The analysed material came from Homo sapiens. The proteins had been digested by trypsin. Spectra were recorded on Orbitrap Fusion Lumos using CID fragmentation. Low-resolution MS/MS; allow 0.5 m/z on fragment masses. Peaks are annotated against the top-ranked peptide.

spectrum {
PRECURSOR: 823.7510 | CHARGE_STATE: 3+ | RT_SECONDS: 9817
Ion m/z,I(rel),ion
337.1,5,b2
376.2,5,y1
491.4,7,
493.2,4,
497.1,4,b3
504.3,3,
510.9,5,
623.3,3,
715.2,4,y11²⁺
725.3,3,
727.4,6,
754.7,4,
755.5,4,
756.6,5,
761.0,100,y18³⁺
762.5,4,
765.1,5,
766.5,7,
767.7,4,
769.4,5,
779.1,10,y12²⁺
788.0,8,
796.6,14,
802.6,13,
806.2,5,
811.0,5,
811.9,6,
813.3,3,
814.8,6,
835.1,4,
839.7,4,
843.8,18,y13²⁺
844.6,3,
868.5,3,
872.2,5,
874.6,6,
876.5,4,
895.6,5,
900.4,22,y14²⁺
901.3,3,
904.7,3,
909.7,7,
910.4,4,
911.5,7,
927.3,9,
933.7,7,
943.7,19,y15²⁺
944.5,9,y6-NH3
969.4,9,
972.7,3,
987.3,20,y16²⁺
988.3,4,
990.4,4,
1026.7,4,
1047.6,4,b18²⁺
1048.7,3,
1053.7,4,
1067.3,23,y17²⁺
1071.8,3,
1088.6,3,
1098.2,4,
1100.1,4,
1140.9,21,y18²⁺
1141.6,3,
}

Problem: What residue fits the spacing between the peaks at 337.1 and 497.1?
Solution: The gap comes to 160.0. The residue that fits is cysteine (C) with carbamidomethylation, residue mass 160.0.

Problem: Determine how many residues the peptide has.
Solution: Length: 19 residues.

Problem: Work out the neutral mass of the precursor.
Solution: Mass (neutral) 2468.231 Da, computed as (m/z − 1.00728) × 3.

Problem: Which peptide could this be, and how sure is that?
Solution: [+42.0106]-M[+15.9949]M[+15.9949]C[+57.0215]SSLEQALAVLVTTFHK[+229.1629], 99%

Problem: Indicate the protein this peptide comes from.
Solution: Protein S100-A2 (S100A2, P29034), residues 1 to 19.

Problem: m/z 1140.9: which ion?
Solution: Peak m/z 1140.9 -> y18²⁺: the last 18 residues (MCSSLEQALAVLVTTFHK), charge 2+.

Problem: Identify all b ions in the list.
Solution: b2, b3 and b18.

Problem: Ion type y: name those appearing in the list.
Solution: y1, y11, y12, y13, y14, y15, y16, y17 and y18.